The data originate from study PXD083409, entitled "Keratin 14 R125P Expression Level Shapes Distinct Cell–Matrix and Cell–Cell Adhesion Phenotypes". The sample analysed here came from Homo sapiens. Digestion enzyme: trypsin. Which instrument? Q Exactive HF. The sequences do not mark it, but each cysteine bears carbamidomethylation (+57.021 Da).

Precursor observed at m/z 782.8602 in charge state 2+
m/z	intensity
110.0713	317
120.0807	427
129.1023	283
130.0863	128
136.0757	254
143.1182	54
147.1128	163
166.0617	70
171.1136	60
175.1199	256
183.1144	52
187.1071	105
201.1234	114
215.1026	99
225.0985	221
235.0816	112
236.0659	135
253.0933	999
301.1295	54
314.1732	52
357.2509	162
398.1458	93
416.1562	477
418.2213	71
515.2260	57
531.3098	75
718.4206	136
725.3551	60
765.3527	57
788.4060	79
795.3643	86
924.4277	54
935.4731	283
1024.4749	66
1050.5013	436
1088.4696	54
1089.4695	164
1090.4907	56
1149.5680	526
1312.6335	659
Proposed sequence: DHYVDFQELGWR
Probability: 99%
Molecular formula: C72H97N19O21
Calculated mass: 1563.7106 Da
Precursor mass error: -3.1 ppm
Share of listed intensity explained: 76%
Bond coverage: 9 of 11
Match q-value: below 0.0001
Protein: Inhibin beta E chain (INHBE, P58166)
Location: 251-262
Order not shown by the fragments: Q7-E8, G10-W11
Peak labels:
110.0713	317	imm. H
120.0807	427	imm. F
129.1023	283	?
130.0863	128	?
136.0757	254	imm. Y
143.1182	54	LG-CO internal
147.1128	163	?
166.0617	70	?
171.1136	60	LG internal
175.1199	256	y1
183.1144	52	?
187.1071	105	VD-CO internal
201.1234	114	?
215.1026	99	VD internal
225.0985	221	a2
235.0816	112	b2-H2O
236.0659	135	?
253.0933	999	b2
301.1295	54	HY internal
314.1732	52	?
357.2509	162	?
398.1458	93	b3-H2O
416.1562	477	b3
418.2213	71	y3
515.2260	57	b4
531.3098	75	y4
718.4206	136	?
725.3551	60	y11 2+
765.3527	57	?
788.4060	79	y6
795.3643	86	?
924.4277	54	?
935.4731	283	y7
1024.4749	66	?
1050.5013	436	y8
1088.4696	54	?
1089.4695	164	?
1090.4907	56	?
1149.5680	526	y9
1312.6335	659	y10